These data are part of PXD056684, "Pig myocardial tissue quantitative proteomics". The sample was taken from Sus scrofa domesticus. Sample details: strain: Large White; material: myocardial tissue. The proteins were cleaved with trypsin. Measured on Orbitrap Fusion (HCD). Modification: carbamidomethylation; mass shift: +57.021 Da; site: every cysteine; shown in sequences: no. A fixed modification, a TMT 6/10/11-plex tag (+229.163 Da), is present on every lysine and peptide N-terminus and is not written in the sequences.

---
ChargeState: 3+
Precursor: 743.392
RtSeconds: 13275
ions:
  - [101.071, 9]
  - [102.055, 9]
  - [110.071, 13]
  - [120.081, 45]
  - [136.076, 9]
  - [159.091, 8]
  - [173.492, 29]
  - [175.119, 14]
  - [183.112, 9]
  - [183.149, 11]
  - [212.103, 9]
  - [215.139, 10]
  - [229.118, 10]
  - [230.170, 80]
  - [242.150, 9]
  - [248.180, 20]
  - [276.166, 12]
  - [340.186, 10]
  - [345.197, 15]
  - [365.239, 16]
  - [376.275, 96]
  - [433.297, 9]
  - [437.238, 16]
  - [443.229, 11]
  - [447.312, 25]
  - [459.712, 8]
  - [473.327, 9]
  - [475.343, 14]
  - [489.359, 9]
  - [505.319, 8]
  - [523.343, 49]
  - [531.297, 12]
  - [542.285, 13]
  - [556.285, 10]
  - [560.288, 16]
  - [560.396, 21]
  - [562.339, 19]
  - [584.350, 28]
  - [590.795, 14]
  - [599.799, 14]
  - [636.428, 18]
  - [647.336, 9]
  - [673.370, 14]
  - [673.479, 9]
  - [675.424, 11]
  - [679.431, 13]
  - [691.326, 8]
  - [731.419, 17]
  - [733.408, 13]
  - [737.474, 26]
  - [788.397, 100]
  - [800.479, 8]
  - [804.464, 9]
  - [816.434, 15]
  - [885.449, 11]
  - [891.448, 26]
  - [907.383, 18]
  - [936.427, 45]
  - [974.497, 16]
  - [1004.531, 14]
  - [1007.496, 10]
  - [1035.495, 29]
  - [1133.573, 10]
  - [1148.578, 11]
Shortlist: {"DNTLDPPLELCFPAQLR": "confident"}
PTMs: only the fixed ones; Elemental formula: C96[13C]4H159N24[15N]O30S; Calculated monoisotopic mass: 2227.1510 Da; Explained intensity: 36%; Bonds covered: 11 of 16; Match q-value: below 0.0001; Stretches of unproven order: N2-T3, P7-L8, P13-L16
Peaks accounted for: 175.119 = y1, 584.350 = y5, 731.419 = y6, 891.448 = y7, 1004.531 = y8, 1133.573 = y9, 345.197 = b1, 560.288 = b3, 673.370 = b4, 788.397 = b5, 885.449 = b6, 340.186 = int. PLE, 437.238 = int. PPLE, 101.071 = imm. Q, 102.055 = imm. E, 120.081 = imm. F, 230.170 = cleaved tag
Probable co-eluting peptide: ETACTSGVLQTLTLFK [z=3] - 376.275 = y1, 523.343 = y2, 531.297 = b3, 636.428 = y3, 691.326 = b4, 737.474 = y4, 936.427 = b7, 1035.495 = b8, 1148.578 = b9